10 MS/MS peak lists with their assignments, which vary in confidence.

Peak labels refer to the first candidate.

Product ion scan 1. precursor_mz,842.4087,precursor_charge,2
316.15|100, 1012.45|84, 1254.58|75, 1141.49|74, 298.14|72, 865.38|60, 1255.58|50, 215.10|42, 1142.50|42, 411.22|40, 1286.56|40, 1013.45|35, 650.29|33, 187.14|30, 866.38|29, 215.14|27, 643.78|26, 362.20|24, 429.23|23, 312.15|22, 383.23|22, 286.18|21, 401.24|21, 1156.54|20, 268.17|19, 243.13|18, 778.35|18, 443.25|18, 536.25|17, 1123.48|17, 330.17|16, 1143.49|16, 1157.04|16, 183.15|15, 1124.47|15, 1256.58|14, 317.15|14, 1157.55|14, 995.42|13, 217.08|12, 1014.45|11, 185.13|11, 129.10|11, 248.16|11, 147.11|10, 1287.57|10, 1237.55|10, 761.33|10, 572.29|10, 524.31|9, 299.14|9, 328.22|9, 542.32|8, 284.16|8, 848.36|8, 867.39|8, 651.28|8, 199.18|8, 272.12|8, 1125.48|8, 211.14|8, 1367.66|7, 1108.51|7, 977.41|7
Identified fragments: nothing assigned
Match: no confident match
Measured neutral mass: 1682.803 Da

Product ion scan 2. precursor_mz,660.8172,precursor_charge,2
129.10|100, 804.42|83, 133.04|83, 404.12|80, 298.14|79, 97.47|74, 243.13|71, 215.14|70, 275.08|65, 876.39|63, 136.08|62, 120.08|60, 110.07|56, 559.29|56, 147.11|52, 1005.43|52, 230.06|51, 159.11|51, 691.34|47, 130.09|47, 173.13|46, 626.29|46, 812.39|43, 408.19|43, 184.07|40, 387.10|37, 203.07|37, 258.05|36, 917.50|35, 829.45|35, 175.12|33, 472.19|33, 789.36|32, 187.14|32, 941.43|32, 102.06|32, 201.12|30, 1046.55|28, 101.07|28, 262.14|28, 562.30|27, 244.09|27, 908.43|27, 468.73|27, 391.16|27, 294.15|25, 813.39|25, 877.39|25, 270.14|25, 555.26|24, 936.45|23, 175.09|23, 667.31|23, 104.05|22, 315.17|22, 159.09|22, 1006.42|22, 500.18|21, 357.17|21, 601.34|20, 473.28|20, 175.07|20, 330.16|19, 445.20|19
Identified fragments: {"y1-H2O": 129.10, "y1": 147.11, "a2": 175.12, "b2": 203.07, "y2": 275.08, "b3-H2O": 298.14, "y5-H2O(2+)": 330.16, "y3": 404.12, "y4-NH3": 500.18, "b7": 804.42, "b8": 917.50, "y8": 1005.43, "y8 isotope": 1006.42, "b9": 1046.55}
Match: MALVDNC(cam)LEQK
Probability: 99%
Alternatives: -
PTMs: carbamidomethylation on C7 | Calculated monoisotopic mass: 1319.6214 Da | Measured neutral mass: 1319.620 Da

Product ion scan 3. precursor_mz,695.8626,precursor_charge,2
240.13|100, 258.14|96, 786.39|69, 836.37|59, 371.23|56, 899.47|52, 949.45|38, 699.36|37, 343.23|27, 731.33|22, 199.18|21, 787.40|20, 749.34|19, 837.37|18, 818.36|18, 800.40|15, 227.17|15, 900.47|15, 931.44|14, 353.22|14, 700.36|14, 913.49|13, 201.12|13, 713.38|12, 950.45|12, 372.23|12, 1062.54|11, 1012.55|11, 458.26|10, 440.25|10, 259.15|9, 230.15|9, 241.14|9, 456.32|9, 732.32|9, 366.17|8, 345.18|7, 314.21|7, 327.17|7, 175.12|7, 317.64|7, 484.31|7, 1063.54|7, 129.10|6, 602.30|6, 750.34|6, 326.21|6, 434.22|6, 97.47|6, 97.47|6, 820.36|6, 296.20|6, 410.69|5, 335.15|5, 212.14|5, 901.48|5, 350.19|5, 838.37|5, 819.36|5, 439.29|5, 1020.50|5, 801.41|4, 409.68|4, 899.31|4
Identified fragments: {"y1": 175.12, "b2": 201.12, "a3": 230.15, "b3-H2O": 240.13, "b3": 258.14, "b4-H2O": 327.17, "b4": 345.18, "b5-H2O": 440.25, "b5": 458.26, "b7": 699.36, "b7 isotope": 700.36, "b8": 786.39, "b8 isotope": 787.40}
Match: (ac)-GTGSLLKSHYER with an M+1 precursor
Probability: 98%
Alternatives: -
PTMs: acetylation on the N-terminus | Calculated monoisotopic mass: 1388.7048 Da | Source protein: Lysine-specific demethylase 5A (KDM5A, P29375) | Measured neutral mass: 1389.711 Da (M+1 peak)

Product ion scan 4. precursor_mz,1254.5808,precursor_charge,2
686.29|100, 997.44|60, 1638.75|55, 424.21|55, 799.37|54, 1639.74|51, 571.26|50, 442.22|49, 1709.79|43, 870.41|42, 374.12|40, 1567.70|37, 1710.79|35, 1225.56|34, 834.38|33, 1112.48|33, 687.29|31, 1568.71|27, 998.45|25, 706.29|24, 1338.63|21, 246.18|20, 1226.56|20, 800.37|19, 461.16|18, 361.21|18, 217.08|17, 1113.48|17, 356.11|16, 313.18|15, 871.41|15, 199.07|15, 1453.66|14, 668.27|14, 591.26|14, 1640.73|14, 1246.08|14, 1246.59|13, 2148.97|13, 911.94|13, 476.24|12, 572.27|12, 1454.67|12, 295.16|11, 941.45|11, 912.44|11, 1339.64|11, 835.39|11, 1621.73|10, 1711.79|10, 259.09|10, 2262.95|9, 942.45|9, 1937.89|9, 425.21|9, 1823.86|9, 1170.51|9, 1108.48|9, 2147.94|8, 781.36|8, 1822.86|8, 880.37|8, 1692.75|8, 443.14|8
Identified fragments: nothing assigned
Match: unidentified
Measured neutral mass: 2507.147 Da

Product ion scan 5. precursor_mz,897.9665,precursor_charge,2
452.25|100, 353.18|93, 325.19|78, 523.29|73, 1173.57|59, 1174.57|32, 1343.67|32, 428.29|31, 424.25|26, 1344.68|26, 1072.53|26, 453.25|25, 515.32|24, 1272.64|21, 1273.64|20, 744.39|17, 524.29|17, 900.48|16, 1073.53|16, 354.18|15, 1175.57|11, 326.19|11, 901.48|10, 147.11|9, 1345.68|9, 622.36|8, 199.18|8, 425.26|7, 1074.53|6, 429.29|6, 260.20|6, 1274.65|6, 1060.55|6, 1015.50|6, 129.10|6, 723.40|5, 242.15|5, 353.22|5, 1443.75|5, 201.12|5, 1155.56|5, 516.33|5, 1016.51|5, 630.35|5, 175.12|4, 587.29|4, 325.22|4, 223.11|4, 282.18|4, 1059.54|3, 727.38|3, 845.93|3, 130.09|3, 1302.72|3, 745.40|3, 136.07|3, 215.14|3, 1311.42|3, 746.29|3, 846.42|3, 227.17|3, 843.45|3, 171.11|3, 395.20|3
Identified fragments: nothing assigned
Match: none found
Measured neutral mass: 1793.918 Da

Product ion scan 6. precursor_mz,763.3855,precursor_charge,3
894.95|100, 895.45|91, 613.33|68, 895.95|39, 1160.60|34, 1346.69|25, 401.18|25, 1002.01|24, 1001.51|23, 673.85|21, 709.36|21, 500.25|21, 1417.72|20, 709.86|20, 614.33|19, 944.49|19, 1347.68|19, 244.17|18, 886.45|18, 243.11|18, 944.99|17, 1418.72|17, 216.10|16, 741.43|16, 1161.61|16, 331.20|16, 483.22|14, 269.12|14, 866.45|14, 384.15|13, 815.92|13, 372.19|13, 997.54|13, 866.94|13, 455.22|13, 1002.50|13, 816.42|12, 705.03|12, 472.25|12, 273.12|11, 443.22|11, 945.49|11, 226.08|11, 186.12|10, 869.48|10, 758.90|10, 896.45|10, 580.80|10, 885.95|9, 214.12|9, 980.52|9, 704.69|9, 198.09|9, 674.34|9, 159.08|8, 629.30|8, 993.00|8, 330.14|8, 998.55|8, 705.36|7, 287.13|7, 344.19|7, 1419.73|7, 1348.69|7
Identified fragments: nothing assigned
Match: unidentified
Measured neutral mass: 2287.135 Da

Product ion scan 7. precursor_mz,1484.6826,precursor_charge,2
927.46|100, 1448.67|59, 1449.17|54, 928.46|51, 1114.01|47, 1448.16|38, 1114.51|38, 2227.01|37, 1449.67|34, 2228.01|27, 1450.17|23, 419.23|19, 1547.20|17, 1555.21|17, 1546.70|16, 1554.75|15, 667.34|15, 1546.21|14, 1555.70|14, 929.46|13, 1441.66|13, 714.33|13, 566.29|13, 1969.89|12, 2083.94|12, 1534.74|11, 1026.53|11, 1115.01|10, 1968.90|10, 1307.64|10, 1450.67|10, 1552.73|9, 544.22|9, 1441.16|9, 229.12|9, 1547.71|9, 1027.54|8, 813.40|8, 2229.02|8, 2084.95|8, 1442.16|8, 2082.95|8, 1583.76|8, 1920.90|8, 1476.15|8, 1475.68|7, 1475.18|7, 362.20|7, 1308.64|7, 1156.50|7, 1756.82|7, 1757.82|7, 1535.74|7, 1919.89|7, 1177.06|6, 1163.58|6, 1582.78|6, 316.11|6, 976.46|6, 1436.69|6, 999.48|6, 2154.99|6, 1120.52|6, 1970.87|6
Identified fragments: nothing assigned
Match: no peptide assigned
Measured neutral mass: 2967.351 Da

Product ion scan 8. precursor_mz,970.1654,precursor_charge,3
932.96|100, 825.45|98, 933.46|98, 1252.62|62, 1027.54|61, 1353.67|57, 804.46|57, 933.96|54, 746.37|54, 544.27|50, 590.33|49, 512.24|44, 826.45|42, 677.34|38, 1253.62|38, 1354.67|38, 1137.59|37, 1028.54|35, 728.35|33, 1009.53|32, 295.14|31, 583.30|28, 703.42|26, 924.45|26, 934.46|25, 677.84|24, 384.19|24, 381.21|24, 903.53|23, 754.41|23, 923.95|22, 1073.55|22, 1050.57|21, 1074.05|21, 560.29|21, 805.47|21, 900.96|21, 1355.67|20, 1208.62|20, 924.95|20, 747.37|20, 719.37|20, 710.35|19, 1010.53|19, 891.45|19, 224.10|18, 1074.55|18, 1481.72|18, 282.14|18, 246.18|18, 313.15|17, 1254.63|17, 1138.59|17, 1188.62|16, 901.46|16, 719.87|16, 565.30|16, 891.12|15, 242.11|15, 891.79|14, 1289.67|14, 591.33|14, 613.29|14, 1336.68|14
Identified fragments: nothing assigned
Match: unidentified
Measured neutral mass: 2907.474 Da

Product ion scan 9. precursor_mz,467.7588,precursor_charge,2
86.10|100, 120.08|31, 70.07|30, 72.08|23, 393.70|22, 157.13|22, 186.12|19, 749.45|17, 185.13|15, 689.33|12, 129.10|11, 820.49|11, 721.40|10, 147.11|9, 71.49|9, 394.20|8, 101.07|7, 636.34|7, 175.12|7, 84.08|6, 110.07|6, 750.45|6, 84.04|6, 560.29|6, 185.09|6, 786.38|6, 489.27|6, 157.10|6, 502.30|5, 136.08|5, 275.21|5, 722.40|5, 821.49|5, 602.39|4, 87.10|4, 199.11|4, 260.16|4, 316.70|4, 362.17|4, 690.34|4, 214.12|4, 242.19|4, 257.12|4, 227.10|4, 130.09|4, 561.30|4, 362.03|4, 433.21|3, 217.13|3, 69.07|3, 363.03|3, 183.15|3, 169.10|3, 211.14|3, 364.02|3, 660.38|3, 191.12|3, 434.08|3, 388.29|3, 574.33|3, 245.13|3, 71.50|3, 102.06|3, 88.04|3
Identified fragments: {"y1-H2O": 129.10, "y1": 147.11, "a2": 157.13, "b2": 185.13, "y5": 636.34, "y6": 749.45, "y6 isotope": 750.45, "y7": 820.49, "y7 isotope": 821.49}
Match: LALLC(cam)SEK with an M+1 precursor
Probability: 85%
Alternatives: -
PTMs: carbamidomethylation on C5 | Calculated monoisotopic mass: 932.5001 Da | Source protein: Zinc finger RNA-binding protein 2 (ZFR2, Q9UPR6) | Measured neutral mass: 933.503 Da (M+1 peak)

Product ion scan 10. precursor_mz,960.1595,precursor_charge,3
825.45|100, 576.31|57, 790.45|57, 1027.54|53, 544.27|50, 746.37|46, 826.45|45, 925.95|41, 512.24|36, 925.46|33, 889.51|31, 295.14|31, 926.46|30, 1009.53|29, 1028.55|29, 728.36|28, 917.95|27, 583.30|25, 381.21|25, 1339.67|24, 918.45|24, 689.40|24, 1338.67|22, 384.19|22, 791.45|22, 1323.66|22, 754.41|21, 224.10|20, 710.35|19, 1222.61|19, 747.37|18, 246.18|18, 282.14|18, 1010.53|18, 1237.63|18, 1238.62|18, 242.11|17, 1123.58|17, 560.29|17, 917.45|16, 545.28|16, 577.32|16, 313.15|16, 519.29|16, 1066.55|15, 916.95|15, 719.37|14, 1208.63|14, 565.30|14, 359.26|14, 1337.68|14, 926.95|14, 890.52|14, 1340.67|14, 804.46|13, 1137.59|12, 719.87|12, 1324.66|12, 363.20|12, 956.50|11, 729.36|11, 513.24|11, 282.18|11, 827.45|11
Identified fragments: nothing assigned
Match: none found
Measured neutral mass: 2877.457 Da

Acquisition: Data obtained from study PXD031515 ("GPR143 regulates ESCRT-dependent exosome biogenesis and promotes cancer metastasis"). The origin of the sample is Homo sapiens. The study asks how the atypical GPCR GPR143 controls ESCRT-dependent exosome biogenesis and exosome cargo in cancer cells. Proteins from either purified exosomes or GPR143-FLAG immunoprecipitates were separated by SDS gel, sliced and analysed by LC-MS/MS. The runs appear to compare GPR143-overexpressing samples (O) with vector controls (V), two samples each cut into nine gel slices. Recorded on Q Exactive. The fragment scans are low resolution (about ±0.5 m/z).